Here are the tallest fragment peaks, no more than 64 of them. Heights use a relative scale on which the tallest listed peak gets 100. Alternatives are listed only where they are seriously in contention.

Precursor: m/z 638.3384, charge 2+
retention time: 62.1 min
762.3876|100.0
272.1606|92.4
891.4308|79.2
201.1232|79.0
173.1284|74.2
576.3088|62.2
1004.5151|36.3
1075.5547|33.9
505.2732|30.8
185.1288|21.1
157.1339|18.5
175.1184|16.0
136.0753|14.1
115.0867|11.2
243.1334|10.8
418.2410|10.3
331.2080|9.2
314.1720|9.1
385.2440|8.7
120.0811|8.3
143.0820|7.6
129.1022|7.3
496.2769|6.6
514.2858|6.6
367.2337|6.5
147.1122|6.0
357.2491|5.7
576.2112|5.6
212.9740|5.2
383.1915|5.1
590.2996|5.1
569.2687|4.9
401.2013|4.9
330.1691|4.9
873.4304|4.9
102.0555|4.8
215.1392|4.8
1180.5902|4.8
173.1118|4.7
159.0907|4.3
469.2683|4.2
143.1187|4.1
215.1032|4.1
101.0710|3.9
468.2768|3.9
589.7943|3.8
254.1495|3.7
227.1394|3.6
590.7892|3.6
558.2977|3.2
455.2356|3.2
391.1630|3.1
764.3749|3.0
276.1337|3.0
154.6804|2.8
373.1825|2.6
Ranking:
1. SLALEWASSGVR, 0.99
Molecular formula: C56H90N16O18
Calculated monoisotopic mass: 1274.6619 Da
Precursor mass error: +0.3 ppm
Intensity explained: 83%
Backbone bonds with an ion: 9 of 11
Protein: Peroxisomal trans-2-enoyl-CoA reductase (PECR, A0AAA9TJG9)
Protein positions: 206-217
Neutral mass: 1274.662 Da
Order not shown by the fragments: S1-L2, G10-V11
Labelled peaks:
ion	m/z
y1	175.1184
y3	331.2080
y4	418.2410
y5	505.2732
y6	576.3088
y7	762.3876
y8	891.4308
y9	1004.5151
y10	1075.5547
b2	201.1232
b3	272.1606
b4	385.2440
b5	514.2858
y6-H2O	558.2977
y7-NH3²⁺	373.1825
b3-H2O	254.1495
b4-H2O	367.2337
b5-H2O	496.2769
a2	173.1284
a4	357.2491
internal LA-CO	157.1339
internal LA	185.1288
internal LE-CO	215.1392
internal LE	243.1334
internal ALE	314.1720
imm. E	102.0555
imm. W	159.0907

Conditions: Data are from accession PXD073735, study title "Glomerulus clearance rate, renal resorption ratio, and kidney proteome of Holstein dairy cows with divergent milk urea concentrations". The sample was prepared from Bos taurus. Enzymatic digestion was performed using trypsin. Instrument for these spectra: Q Exactive HF.